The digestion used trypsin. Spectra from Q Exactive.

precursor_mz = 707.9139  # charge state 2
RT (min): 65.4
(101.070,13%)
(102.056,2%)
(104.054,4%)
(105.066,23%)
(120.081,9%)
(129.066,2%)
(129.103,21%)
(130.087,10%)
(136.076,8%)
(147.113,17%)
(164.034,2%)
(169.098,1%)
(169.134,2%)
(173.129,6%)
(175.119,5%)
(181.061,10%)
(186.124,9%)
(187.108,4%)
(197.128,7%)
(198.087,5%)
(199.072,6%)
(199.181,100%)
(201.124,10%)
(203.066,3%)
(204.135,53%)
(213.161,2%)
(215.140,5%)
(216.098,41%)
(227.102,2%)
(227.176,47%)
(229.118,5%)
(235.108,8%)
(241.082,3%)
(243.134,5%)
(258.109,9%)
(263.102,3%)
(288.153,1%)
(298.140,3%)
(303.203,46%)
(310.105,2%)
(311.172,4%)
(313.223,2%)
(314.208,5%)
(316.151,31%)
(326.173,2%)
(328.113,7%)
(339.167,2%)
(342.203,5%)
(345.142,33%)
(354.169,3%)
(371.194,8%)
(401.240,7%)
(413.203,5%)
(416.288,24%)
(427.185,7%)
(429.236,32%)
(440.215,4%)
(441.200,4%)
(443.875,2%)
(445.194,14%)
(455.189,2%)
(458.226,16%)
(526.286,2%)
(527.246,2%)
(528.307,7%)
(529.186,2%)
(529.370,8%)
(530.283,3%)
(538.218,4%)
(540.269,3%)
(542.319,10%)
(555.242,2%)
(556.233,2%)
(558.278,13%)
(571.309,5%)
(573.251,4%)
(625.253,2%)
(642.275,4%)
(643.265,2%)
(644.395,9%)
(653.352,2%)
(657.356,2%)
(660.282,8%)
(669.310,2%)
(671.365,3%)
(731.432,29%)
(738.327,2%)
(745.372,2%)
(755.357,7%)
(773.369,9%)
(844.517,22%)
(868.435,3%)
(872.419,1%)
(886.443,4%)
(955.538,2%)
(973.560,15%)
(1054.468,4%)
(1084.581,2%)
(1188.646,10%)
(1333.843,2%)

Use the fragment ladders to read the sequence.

Since the precursor at m/z 707.9139 has charge 2+, its neutral mass is 1413.813 Da.

Starting from water plus a proton (19.018), the y series reads from the C-terminus:
y1 147.113: +128.095 = K
y2 204.135: +57.022 = G
y3 303.203: +99.068 = V
y4 416.288: +113.085 = L/I
y5 529.370: +113.082 = L/I
y6 644.395: +115.025 = D
y7 731.432: +87.037 = S
y8 844.517: +113.085 = L/I
y9 973.560: +129.043 = E
y11 1188.646: +215.086 = a gap consistent with N + T, or Q + S
From the end of the y ladder to the whole peptide (MH+): 226.17 = possibly L/I + L/I

b-ion ladder, read starting at the N-terminus, from a single proton (1.007):
b2 227.176: +226.169 = possibly L/I + L/I
b3 314.208: +87.032 = S
b5 571.309: +257.101 = a gap consistent with A + W, or C(+57.02) + P, or E + Q

Across the two ladders, b 314.208 to the complement of y 973.560: 128.06 = Q

These singly charged ions give only part of the sequence: [226.169 Da]SQELSDLLVGK. I and L are not distinguished.

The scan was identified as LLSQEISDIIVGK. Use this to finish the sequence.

LL accounts for the 226.169 gap (calc. 226.168).
Its calculated mass is 1413.808 Da, and the precursor gives 1413.813.

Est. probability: 0.99
Annotation:
a2	199.181
y2	204.135
b2	227.176
y3	303.203
int. SQ	216.098
int. SQE	345.142
int. ISDI	429.236
int. ISD	316.151
y7	731.432
y4	416.288
y8	844.517
y1-H2O	129.103
y1	147.113
int. LSQE	458.226
y9	973.560
int. EISD	445.194
imm(Q)	101.070
int. LS	201.124
y11	1188.646
y1-NH3	130.087
int. QE	258.109
y2-H2O	186.124
y6	644.395
y5	529.370
int. QEI	371.194
int. LS-CO	173.129
int. EI-CO	215.140
int. SQ-H2O	198.087
int. DII	342.203
b5	571.309
int. EI	243.134
int. DI	229.118
b3	314.208
y2-NH3	187.108
int. SD	203.066
int. ISD-H2O	298.140
imm(E)	102.056
int. IV	213.161